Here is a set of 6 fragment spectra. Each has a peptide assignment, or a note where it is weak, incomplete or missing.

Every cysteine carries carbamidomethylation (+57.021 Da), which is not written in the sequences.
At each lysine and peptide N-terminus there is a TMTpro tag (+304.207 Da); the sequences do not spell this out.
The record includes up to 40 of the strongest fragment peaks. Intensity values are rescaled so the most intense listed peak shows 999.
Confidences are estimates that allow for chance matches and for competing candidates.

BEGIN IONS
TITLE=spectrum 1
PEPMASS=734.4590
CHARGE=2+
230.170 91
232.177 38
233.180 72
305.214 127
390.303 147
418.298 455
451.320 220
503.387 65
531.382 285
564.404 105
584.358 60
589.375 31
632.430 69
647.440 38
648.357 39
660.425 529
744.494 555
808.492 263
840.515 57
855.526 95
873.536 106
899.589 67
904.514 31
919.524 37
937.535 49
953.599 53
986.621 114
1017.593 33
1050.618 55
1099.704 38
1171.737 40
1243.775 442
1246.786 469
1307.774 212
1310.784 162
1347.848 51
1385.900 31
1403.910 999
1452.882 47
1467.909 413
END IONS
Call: LIEPM(ox)IK, probability 0.90
From protein: NADH-ubiquinone oxidoreductase 75 kDa subunit, mitochondrial (NDUFS1, A0A9F2R522)
Protein positions: 245-251
Neutral mass: 1466.903 Da
Annotated peaks: y4-CH4SO 744.494, b3 660.425, b1 418.298, p 1467.909, b2 531.382, y4 808.492, y1 451.320, a1 390.303, cleaved tag 305.214, y6-CH4SO 986.621, y5-CH4SO 873.536, y2 564.404, a3 632.430, a2 503.387, b5-CH4SO 840.515, y6 1050.618, b6-CH4SO 953.599, y5 937.535, y3-CH4SO 647.440, y5-H2O 919.524, b6 1017.593, b5 904.514

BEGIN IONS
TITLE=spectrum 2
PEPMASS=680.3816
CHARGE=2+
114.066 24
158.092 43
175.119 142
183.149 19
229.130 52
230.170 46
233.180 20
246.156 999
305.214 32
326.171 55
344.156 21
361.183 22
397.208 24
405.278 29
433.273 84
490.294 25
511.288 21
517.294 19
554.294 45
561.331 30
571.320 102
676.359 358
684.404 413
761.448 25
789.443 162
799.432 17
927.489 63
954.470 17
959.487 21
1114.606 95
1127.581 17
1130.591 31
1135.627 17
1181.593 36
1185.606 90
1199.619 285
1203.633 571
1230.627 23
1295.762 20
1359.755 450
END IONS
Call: QGADIPLDAR, probability 0.99
From protein: Titin (TTN, A0A9F5I8Y1)
Protein positions: 13989-13998
Neutral mass: 1358.749 Da
Annotated peaks: y2 246.156, p 1359.755, y6 684.404, b4 676.359, b5 789.443, y1 175.119, y5 571.320, b8 1114.606, b1 433.273, y9 927.489, int(DIP) 326.171, y2-NH3 229.130, y5-NH3 554.294, y1-NH3 158.092, cleaved tag 305.214, b3 561.331, a1 405.278, b2 490.294, a5 761.448, int(ADIP) 397.208, y3 361.183, y3-NH3 344.156, y7 799.432

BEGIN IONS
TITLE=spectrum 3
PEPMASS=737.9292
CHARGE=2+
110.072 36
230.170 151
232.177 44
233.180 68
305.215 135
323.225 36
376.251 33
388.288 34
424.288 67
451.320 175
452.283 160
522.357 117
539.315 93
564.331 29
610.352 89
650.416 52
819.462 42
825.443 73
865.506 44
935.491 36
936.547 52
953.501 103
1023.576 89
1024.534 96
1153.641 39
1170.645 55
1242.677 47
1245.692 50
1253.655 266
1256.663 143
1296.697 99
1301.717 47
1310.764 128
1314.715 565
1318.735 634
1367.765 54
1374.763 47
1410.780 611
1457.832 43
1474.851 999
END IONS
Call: FSAQSQAK, probability 0.95
From protein: Peroxisomal membrane protein 11B (PEX11B, A0A9F2RD96)
Protein positions: 7-14
Neutral mass: 1473.844 Da
Annotated peaks: p 1474.851, y1 451.320, b1 452.283, cleaved tag 305.215, y2 522.357, b6 953.501, b7 1024.534, b2 539.315, y7 1023.576, b3 610.352, b5 825.443, a1 424.288, y3 650.416, y6 936.547, y5 865.506, b6-H2O 935.491

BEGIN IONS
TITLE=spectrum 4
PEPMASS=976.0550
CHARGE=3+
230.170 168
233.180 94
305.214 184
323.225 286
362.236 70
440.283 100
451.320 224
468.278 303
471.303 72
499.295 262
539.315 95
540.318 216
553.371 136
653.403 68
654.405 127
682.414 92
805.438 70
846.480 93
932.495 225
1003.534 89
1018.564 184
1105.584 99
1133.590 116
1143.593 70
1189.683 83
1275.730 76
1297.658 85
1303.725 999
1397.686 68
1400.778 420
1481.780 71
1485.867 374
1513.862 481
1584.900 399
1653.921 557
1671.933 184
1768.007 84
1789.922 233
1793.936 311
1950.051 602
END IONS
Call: unidentified
Neutral mass: 2925.143 Da

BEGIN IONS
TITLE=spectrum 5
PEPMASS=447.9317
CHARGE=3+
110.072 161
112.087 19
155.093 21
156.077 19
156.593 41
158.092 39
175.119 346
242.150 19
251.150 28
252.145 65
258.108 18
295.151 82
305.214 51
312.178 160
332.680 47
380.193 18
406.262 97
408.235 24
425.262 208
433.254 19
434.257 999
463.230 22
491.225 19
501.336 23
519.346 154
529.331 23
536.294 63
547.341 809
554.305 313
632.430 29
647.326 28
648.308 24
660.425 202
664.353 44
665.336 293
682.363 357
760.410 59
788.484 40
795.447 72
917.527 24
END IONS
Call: EILQEIHR, probability 0.99
From protein: Dystrobrevin alpha isoform X1 (DTNA, A0A9F5J4H5)
Protein positions: 490-497
Neutral mass: 1340.773 Da
Annotated peaks: b1 434.257, b2 547.341, y5 682.363, y1 175.119, y4 554.305, y5-NH3 665.336, y3 425.262, b3 660.425, imm(H) 110.072, y2 312.178, a2 519.346, a1 406.262, y2-NH3 295.151, y6 795.447, y4-H2O 536.294, cleaved tag 305.214, y5-H2O++ 332.680, y5-H2O 664.353, y2++ 156.593, b4 788.484, y1-NH3 158.092, a3 632.430, int(IH) 251.150, b5 917.527, y3-NH3 408.235, b2-H2O 529.331, imm(R-NH3) 112.087, int(LQ) 242.150, int(QE) 258.108, int(EIH) 380.193

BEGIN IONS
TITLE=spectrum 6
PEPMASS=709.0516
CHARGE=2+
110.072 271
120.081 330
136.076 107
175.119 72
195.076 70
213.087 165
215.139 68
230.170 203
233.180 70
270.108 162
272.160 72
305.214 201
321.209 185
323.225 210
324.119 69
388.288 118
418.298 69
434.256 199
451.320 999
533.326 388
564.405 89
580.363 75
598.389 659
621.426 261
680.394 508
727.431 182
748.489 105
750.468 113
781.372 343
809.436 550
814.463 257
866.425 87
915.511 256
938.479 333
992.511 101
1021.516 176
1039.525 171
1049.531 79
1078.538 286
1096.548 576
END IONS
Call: no peptide assigned
Neutral mass: 1416.089 Da

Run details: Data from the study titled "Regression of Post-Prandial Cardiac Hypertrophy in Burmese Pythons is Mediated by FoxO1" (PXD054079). This one is from Python bivittatus. The proteins had been digested by trypsin. Mass spectrometer: Q Exactive HF-X. Note that fragments of known charge are reported as if singly charged.